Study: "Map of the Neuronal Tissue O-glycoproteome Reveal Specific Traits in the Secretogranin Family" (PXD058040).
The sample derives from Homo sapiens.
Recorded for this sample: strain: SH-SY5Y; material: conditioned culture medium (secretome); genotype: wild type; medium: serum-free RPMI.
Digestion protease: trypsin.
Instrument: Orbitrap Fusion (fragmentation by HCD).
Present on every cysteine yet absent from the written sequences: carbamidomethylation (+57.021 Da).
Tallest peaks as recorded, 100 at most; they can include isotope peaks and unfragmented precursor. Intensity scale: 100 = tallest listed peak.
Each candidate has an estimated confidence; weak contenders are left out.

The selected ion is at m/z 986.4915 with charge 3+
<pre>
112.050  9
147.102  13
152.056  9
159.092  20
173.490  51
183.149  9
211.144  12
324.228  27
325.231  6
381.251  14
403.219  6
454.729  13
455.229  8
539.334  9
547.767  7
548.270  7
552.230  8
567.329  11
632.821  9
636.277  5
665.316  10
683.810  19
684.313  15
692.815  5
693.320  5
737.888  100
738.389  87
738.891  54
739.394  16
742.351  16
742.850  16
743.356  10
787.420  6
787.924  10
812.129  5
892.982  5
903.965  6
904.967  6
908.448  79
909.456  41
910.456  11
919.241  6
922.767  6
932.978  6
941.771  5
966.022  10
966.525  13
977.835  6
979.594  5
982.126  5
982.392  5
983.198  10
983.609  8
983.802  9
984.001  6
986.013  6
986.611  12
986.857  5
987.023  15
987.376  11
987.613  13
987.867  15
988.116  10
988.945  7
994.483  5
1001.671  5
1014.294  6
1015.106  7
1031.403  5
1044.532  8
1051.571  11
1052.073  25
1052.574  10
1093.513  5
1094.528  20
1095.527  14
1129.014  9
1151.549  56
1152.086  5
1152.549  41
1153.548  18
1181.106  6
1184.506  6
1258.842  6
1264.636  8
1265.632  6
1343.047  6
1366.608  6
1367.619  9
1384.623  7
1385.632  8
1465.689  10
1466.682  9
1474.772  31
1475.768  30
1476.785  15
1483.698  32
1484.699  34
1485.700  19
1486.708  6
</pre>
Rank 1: SATEYIDEFQSLVPILGWPDEVLQAH, 99%
Modified residues: none | Chemical formula: C136H201N31O43 | Precursor mass error: +1.1 ppm | Intensity explained: 63% | Source protein: Retrotransposon-like protein 1 (RTL1, A6NKG5) | Protein positions: 300-325 | Taxon: Homo sapiens
Peak assignments:
159.092	imm W
183.149	int(PI-CO)
211.144	int(PI)
324.228	int(PIL)
325.231	int(PIL) iso1
381.251	int(PILG)
454.729	y(8) 2+
455.229	y(8) 2+ iso1
547.767	y(9) 2+
548.270	y(9) 2+ iso1
552.230	b(5)
567.329	y(5)
632.821	y(11) 2+
665.316	b(6)
737.888	y(13) 2+
738.389	y(13) 2+ iso1
738.891	y(13) 2+ iso2
739.394	y(13) 2+ iso3
787.420	y(14) 2+
787.924	y(14) 2+ iso1
908.448	y(8)
909.456	y(8) iso1
910.456	y(8) iso2
1094.528	y(9)
1095.527	y(9) iso1
1151.549	y(10)
1152.549	y(10) iso1
1153.548	y(10) iso2
1184.506	b(10)
1264.636	y(11)
1265.632	y(11) iso1
1366.608	b(12)-H2O
1367.619	b(12)-H2O iso1
1384.623	b(12)
1385.632	b(12) iso1
1465.689	b(13)-H2O
1466.682	b(13)-H2O iso1
1474.772	y(13)
1475.768	y(13) iso1
1483.698	b(13)
1484.699	b(13) iso1
1485.700	b(13) iso2
1486.708	b(13) iso3